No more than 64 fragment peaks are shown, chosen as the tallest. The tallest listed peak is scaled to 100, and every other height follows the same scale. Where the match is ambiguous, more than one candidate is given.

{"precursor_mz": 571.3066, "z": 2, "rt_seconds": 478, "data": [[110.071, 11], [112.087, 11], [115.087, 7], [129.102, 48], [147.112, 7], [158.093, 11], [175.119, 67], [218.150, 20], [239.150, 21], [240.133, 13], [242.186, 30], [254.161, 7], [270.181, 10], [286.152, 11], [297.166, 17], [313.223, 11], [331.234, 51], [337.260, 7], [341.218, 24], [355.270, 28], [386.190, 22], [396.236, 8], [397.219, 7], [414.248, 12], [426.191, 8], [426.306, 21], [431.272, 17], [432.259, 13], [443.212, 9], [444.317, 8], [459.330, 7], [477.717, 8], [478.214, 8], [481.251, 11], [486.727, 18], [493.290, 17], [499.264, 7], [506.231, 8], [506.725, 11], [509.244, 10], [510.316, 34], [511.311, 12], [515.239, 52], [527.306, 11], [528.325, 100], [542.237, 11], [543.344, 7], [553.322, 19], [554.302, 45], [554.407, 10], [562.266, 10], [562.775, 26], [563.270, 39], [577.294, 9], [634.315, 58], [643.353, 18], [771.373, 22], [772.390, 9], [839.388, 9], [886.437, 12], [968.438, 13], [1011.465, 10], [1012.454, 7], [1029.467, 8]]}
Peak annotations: {"175.119": "y(1)", "643.353": "y(7)", "772.390": "y(8)", "886.437": "y(9)", "499.264": "b(4)", "158.093": "y(1)-NH3", "286.152": "y(3)-NH3", "239.150": "b(2)-NH3", "481.251": "b(4)-H2O", "112.087": "imm R-NH3"}
Sequence: VRNEGPSVAGR (confidence 90%)
Molecular formula: C46H80N18O16 | Error: -1.2 ppm | Share of listed intensity explained: 15% | Precursor neutral mass: 1140.599 Da

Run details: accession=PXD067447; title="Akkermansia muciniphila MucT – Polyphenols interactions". Sample: Akkermansia muciniphila ATCC BAA-835. Proteolysis: trypsin. Instrument = Orbitrap Exploris 480; fragmentation = HCD.